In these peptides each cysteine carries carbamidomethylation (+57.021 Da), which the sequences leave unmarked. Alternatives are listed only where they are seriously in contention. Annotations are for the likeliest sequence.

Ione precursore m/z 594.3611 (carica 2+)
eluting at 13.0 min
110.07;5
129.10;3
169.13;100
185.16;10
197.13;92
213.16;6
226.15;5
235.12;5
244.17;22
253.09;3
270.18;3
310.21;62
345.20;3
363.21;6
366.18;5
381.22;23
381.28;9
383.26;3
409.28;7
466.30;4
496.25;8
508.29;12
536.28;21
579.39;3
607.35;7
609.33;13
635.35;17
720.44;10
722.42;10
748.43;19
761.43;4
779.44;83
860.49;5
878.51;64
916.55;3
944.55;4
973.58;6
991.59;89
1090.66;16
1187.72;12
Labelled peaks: 244.17 y_2 +PK; 991.59 y_9; 197.13 b_2 +VP; 944.55 b_9; 129.10 y_1-H2O; 226.15 y_2-H2O; 973.58 y_9-H2O; 169.13 a_2; 1187.72 precursor
Interpretation: VPEKKAPPPPK
Probability: 60%
Observed mass: 1186.708 Da

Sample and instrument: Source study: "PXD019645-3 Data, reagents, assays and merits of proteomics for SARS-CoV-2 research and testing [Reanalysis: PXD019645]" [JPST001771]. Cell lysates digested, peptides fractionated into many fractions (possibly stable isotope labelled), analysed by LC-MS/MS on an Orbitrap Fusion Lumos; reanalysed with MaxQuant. Sample conditions: material: cells. Cleaved with trypsin. Instrument of acquisition: Orbitrap Fusion Lumos.